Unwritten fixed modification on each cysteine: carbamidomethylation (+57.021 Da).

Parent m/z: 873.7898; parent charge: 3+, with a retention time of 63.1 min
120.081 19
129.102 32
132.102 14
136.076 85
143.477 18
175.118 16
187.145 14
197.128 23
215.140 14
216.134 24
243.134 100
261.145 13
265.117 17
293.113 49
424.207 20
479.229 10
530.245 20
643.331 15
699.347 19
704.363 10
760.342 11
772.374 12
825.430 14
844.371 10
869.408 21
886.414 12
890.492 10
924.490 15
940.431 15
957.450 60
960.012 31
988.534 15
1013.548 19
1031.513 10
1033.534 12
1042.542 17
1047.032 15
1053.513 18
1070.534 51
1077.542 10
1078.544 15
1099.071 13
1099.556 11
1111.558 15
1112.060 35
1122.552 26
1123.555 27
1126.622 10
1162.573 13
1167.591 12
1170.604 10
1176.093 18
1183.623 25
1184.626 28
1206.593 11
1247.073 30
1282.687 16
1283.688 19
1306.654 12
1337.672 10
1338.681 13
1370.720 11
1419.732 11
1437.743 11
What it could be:
- ITDAELENAIIVSKPALGSCLYEL (almost certain)
Modified residues: only the fixed ones; Elemental formula: C116H191N27O39S; Explained intensity: 61%
Matched peaks: 132.102 -> y1, 261.145 -> y2, 424.207 -> y3, 1122.552 -> y10, 1337.672 -> y12, 924.490 -> y17++, 215.140 -> b2, 530.245 -> b5, 643.331 -> b6, 772.374 -> b7, 886.414 -> b8, 957.450 -> b9, 1070.534 -> b10, 1183.623 -> b11, 1282.687 -> b12, 243.134 -> y2-H2O, 1419.732 -> y13-NH3, 197.128 -> b2-H2O, 940.431 -> b9-NH3, 1053.513 -> b10-NH3, 1033.534 -> b20-NH3++, 187.145 -> a2, 1042.542 -> a10, 216.134 -> int(SK), 265.117 -> int(YE-CO), 293.113 -> int(YE), 136.076 -> immonium Y, 1123.555 -> y10 M+1, 1184.626 -> b11 M+1, 1283.688 -> b12 M+1, 1338.681 -> y12 M+1

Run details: The proteins were cleaved with trypsin. Source instrument: Orbitrap Ascend.